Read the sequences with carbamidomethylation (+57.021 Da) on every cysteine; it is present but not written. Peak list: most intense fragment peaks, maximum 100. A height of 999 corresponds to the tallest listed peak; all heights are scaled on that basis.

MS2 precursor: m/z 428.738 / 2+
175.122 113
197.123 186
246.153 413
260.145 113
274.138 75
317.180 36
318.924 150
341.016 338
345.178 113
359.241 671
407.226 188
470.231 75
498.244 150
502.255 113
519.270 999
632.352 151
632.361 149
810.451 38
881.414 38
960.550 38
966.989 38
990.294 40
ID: (pyro)-QLLCLAR (prob. 99%)
Mods: cyclisation to pyroglutamate on the N-terminus | Formula: C37H65N11O10S | Calculated monoisotopic mass: 855.4637 Da | Share of listed intensity explained: 59% | Backbone bonds with an ion: 5 of 6 | Measured neutral mass: 855.461 Da | Order taken from the database: Q1-L2
Peak labels:
519.270 → y4
359.241 → y3
246.153 → y2
632.352 → y5
498.244 → b4
175.122 → y1

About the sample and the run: Protease used: trypsin.